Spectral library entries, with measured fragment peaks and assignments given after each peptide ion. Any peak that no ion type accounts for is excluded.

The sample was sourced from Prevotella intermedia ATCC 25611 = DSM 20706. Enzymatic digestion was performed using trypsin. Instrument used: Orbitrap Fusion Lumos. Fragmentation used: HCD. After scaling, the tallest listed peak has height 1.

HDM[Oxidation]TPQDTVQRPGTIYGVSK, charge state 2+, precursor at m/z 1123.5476
110.071/0.56 = immonium H
129.102/0.08 = y1-H2O+
216.134/0.04 = y2-H2O+
225.099/0.06 = a2+
234.145/0.18 = y2+
235.083/0.06 = b2-H2O+
253.093/0.70 = b2+
333.214/0.04 = y3+
336.130/0.12 = b3-CH4SO+
341.145/0.08 = int. PQD
382.118/0.09 = b3-H2O+
390.235/0.13 = y4+
400.129/0.15 = b3+
437.178/0.12 = b4-CH4SO+
473.181/0.09 = a4+
483.166/0.18 = b4-H2O+
501.177/0.24 = b4+
553.298/0.17 = y5+
777.316/0.11 = b7-CH4SO+
841.314/0.14 = b7+
873.464/0.16 = y16++
921.505/0.20 = y9+
923.987/0.11 = y17++
965.509/0.07 = y18-CH4SO++
966.006/0.14 = y18-CH4SO++ isotope
997.495/0.07 = y18++
1023.019/0.09 = y19-CH4SO++
1055.015/0.05 = y19++
1077.604/0.10 = y10+
1091.548/0.49 = precursor-CH4SO++
1092.049/1.00 = precursor-CH4SO++ isotope
1114.547/0.07 = precursor-H2O++
1115.041/0.22 = precursor-NH3++
1188.646/0.04 = y11-NH3+
1205.667/0.11 = y11+
1261.590/0.08 = b11-CH4SO+
1304.734/0.06 = y12+
1305.732/0.07 = y12+ isotope
1388.748/0.05 = y13-NH3+
1405.779/0.36 = y13+
1520.799/0.09 = y14+
1521.806/0.10 = y14+ isotope
1648.861/0.04 = y15+
1649.870/0.06 = y15+ isotope
1727.913/0.05 = y16-H2O+
1728.907/0.10 = y16-H2O+ isotope
1745.916/0.71 = y16+
1846.964/0.11 = y17+
1929.998/0.07 = y18-CH4SO+
1931.003/0.10 = y18-CH4SO+ isotope
ID confidence: 0.99

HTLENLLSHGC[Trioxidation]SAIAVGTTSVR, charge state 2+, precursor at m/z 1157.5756
110.071/0.03 = immonium H
175.119/0.11 = y1+
239.114/0.07 = b2+
274.187/0.04 = y2+
361.219/0.08 = y3+
462.266/0.08 = y4+
481.240/0.03 = b4+
563.315/0.05 = y5+
595.284/0.07 = b5+
602.327/0.04 = y6-H2O+
603.308/0.02 = y6-NH3+
620.336/0.72 = y6+
680.376/0.03 = a6+
690.357/0.04 = b6-H2O+
691.346/0.02 = b6-NH3+
701.394/0.02 = y7-H2O+
708.367/0.12 = b6+
719.405/0.29 = y7+
772.431/0.04 = y8-H2O+
790.442/1.00 = y8+
793.459/0.04 = a7+
803.442/0.06 = b7-H2O+
804.430/0.03 = b7-NH3+
821.452/0.15 = b7+
890.473/0.04 = b8-H2O+
903.526/0.23 = y9+
908.484/0.07 = b8+
974.561/0.22 = y10+
1017.548/0.03 = a9+
1027.532/0.05 = b9-H2O+
1045.547/0.06 = b9+
1061.594/0.32 = y11+
1084.553/0.02 = b10-H2O+
1102.561/0.09 = b10+
1149.071/0.03 = precursor-NH3++
1253.560/0.04 = b11+
1322.580/0.06 = b12-H2O+
1340.589/0.04 = b12+
1393.616/0.06 = b13-H2O+
1411.623/0.03 = b13+
1493.703/0.03 = y15+
1494.694/0.03 = y15+ isotope
1496.722/0.04 = a14+
1524.710/0.07 = b14+
1578.733/0.03 = b15-NH3+
1595.743/0.04 = b15+
ID confidence: 0.90

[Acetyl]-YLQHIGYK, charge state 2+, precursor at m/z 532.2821
84.044/0.03 = immonium Q-NH3
84.081/0.14 = immonium K-NH3
86.096/0.30 = immonium L/I
101.071/0.04 = immonium Q
110.071/0.12 = immonium H
129.102/0.38 = y1-H2O+
130.086/0.20 = y1-NH3+
136.076/0.41 = immonium Y
147.113/0.44 = y1+
178.086/1.00 = a1+
291.170/0.40 = a2+
301.155/0.14 = b2-H2O+
310.176/0.05 = y2+
319.165/0.09 = b2+
367.197/0.23 = y3+
379.209/0.15 = int. LQH
429.745/0.04 = y7++
480.281/0.23 = y4+
523.276/0.10 = precursor-H2O++
556.289/0.04 = a4+
584.283/0.10 = b4+
617.339/0.28 = y5+
728.372/0.34 = y6-NH3+
745.397/0.49 = y6+
754.386/0.04 = b6+
858.481/0.24 = y7+
ID confidence: 0.85

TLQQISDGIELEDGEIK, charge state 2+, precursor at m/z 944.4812
129.102/0.05 = y1-H2O+
130.086/0.03 = y1-NH3+
147.113/0.08 = y1+
171.113/0.03 = int. GI
187.144/0.47 = a2+
197.128/0.03 = b2-H2O+
214.155/0.06 = int. LQ-CO
215.139/0.25 = b2+
225.123/0.04 = int. IE-H2O
242.150/0.13 = int. LQ
243.134/0.03 = int. IE
257.125/0.45 = int. QQ
260.088/0.04 = int. SDG
260.197/0.17 = y2+
300.156/0.03 = int. GIE
302.098/0.07 = int. EDG
325.187/0.16 = b3-H2O+
343.198/0.27 = b3+
370.209/0.12 = int. LQQ
371.231/0.02 = y3-H2O+
373.172/0.04 = int. ISDG
413.240/0.02 = int. GIEL
415.183/0.04 = int. DGIE
431.140/0.02 = int. EDGE
446.261/0.42 = y4+
453.246/0.05 = b4-H2O+
454.230/0.06 = b4-NH3+
471.256/0.34 = b4+
543.279/0.02 = y5-H2O+
556.344/0.04 = a5+
561.288/0.31 = y5+
566.329/0.05 = b5-H2O+
567.317/0.02 = b5-NH3+
584.340/0.10 = b5+
672.319/0.05 = y6-H2O+
690.331/0.24 = y6+
764.380/0.04 = y14-H2O++
803.415/0.27 = y7+
828.410/0.15 = y15-H2O++
914.446/0.07 = y8-H2O+
932.456/0.38 = y8+
1045.540/0.08 = y9+
1102.561/0.45 = y10+
1217.587/0.23 = y11+
1286.606/0.09 = y12-H2O+
1304.619/1.00 = y12+
1399.687/0.05 = y13-H2O+
1417.703/0.37 = y13+
1527.755/0.04 = y14-H2O+
1528.739/0.15 = y14-NH3+
1545.759/0.10 = y14+
1656.799/0.06 = y15-NH3+
ID confidence: 0.99

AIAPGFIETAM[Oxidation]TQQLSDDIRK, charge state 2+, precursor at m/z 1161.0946
120.081/0.09 = immonium F
129.102/0.05 = y1-H2O+
147.113/0.06 = y1+
155.082/0.19 = int. PG
157.133/0.32 = a2+
185.128/0.60 = b2+
226.119/0.15 = int. APG
256.166/0.19 = b3+
302.150/0.81 = int. PGF
303.214/0.11 = y2+
373.187/0.27 = int. APGF
415.234/0.43 = int. PGFI
416.298/1.00 = y3+
529.313/0.09 = a6+
531.326/0.37 = y4+
544.277/0.45 = int. PGFIE
557.308/0.18 = b6+
645.324/0.17 = int. PGFIET
646.355/0.09 = y5+
670.392/0.09 = b7+
716.362/0.22 = y6-NH3+
733.384/0.42 = y6+
846.467/0.32 = y7+
974.526/0.26 = y8+
1001.517/0.64 = y18-CH4SO++
1024.504/0.19 = y18-H2O++
1025.012/0.33 = y18-H2O++ isotope
1033.515/0.97 = y18++
1037.035/0.19 = y19-CH4SO++
1069.034/0.24 = y19++
1102.582/0.23 = y9+
1129.089/0.14 = precursor-CH4SO++
1152.575/0.09 = precursor-NH3++
1203.634/0.50 = y10+
1286.669/0.40 = y11-CH4SO+
1350.669/0.20 = y11+
1357.708/0.37 = y12-CH4SO+
1421.704/0.25 = y12+
1422.712/0.26 = y12+ isotope
1458.755/0.45 = y13-CH4SO+
1505.717/0.07 = y13-NH3+
1522.754/0.45 = y13+
1587.797/0.44 = y14-CH4SO+
1634.771/0.08 = y14-NH3+
1651.786/0.50 = y14+
1700.871/0.22 = y15-CH4SO+
1764.880/0.22 = y15+
ID confidence: 0.99